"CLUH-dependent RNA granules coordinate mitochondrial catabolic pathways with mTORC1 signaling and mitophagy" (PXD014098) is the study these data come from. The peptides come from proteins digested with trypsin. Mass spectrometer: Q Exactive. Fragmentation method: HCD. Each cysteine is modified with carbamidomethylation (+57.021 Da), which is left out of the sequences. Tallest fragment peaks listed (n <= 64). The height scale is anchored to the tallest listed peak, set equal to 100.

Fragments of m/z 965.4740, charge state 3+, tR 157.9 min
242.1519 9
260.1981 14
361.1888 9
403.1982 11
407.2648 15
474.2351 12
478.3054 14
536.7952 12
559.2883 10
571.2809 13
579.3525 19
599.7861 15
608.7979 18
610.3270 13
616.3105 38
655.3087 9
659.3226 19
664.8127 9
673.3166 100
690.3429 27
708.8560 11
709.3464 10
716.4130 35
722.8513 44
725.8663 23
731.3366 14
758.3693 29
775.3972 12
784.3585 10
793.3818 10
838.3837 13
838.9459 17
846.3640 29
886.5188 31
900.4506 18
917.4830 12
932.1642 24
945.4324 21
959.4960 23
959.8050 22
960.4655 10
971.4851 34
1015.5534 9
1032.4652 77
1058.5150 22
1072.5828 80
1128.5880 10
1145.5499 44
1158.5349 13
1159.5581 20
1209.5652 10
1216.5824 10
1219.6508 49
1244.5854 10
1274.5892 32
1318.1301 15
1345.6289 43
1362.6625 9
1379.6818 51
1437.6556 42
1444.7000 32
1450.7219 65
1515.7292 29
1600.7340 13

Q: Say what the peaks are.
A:
y2: 260.1981
y3: 407.2648
y4: 478.3054
y10++: 536.7952
b10-H2O++: 571.2809
y5: 579.3525
b11-H2O++: 599.7861
b11++: 608.7979
y11++: 610.3270
b12-NH3++: 664.8127
b12++: 673.3166
y12++: 690.3429
y6: 716.4130
b13++: 722.8513
y13++: 725.8663
b14++: 758.3693
y14++: 775.3972
b15++: 838.3837
y8: 886.5188
b7: 900.4506
p-NH3+++: 959.8050
b8: 971.4851
y9: 1015.5534
b9: 1058.5150
y10: 1072.5828
b21++: 1158.5349
b10: 1159.5581
b11: 1216.5824
y11: 1219.6508
b23++: 1244.5854
b24++: 1318.1301
b12: 1345.6289
y12-NH3: 1362.6625
y12: 1379.6818
b13: 1444.7000
y13: 1450.7219
b14: 1515.7292

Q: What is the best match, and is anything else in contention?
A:
1. PILRCEMASTGEVACFGEGIHTAFLK: near certain, 99%

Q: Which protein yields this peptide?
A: Carbamoyl-phosphate synthase [ammonia], mitochondrial (Cps1, Q8C196), residues 1323 to 1348.